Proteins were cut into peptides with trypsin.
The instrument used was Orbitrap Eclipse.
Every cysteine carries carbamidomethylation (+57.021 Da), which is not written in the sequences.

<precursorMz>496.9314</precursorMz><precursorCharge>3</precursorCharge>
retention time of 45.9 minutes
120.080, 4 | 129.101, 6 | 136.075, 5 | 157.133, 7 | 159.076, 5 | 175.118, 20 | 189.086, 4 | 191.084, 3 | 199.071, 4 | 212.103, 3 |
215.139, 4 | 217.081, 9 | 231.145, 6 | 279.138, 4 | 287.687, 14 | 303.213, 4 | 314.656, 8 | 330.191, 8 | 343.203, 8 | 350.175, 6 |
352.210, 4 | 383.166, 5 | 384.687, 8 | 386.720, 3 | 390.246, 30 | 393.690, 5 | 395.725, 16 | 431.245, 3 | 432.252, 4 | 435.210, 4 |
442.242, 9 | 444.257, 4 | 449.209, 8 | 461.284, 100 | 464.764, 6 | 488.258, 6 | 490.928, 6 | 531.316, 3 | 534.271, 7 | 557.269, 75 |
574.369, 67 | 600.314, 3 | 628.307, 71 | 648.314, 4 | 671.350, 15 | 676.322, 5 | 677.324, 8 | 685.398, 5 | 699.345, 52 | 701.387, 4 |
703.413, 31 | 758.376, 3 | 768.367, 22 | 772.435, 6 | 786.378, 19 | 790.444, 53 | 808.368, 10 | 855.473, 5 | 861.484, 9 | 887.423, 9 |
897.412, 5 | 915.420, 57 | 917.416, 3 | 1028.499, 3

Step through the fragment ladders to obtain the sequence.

Precursor (3+) at m/z 496.9314: neutral mass 1487.772 Da.

y series (read from the C-terminus; start 19.018, water plus a proton):
y1 175.118: +156.100 = R
y2 303.213: +128.095 = K
y3 390.246: +87.033 = S
y4 461.284: +71.038 = A
y5 574.369: +113.085 = L/I
y6 703.413: +129.044 = E
y7 790.444: +87.031 = S
y8 861.484: +71.040 = A
Taking the last y ion from MH+ leaves 627.30 = a gap, left open

b series, read from the N-terminus, starting from a proton (1.007):
b? 442.242: +441.235 = a gap, left open
b? 557.269: +115.027 = D
b? 628.307: +71.038 = A
b? 699.345: +71.038 = A
b? 786.378: +87.033 = S
b? 915.420: +129.042 = E
b? 1028.499: +113.079 = L/I

These singly charged ions give only part of the sequence: <gap 441.235>DAASELASKR. Any L could be I.

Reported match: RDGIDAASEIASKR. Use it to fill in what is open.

RDGI weighs 441.234, for the gap of 441.235.
Peptide mass: 1487.769 Da (calculated).

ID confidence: 99%
Matched peaks: {"159.076": "internal AS", "175.118": "y_1", "189.086": "internal SE-CO", "199.071": "internal SE-H2O", "217.081": "internal SE", "231.145": "y_4(2+)", "279.138": "b_5(2+)", "287.687": "y_5(2+)", "303.213": "y_2", "314.656": "b_6(2+)", "343.203": "y_6-H2O(2+)", "350.175": "b_7(2+)", "352.210": "y_6(2+)", "384.687": "b_8-H2O(2+)", "386.720": "y_7-H2O(2+)", "390.246": "y_3", "393.690": "b_8(2+)", "395.725": "y_7(2+)", "431.245": "y_8(2+)", "442.242": "b_4", "444.257": "y_4-NH3", "449.209": "b_9-H2O(2+)", "461.284": "y_4", "490.928": "p-H2O(3+)", "557.269": "b_5", "574.369": "y_5", "600.314": "a_6", "628.307": "b_6", "671.350": "a_7", "685.398": "y_6-H2O", "699.345": "b_7", "703.413": "y_6", "758.376": "a_8", "768.367": "b_8-H2O", "772.435": "y_7-H2O", "786.378": "b_8", "790.444": "y_7", "861.484": "y_8", "887.423": "a_9", "897.412": "b_9-H2O", "915.420": "b_9", "1028.499": "b_10"}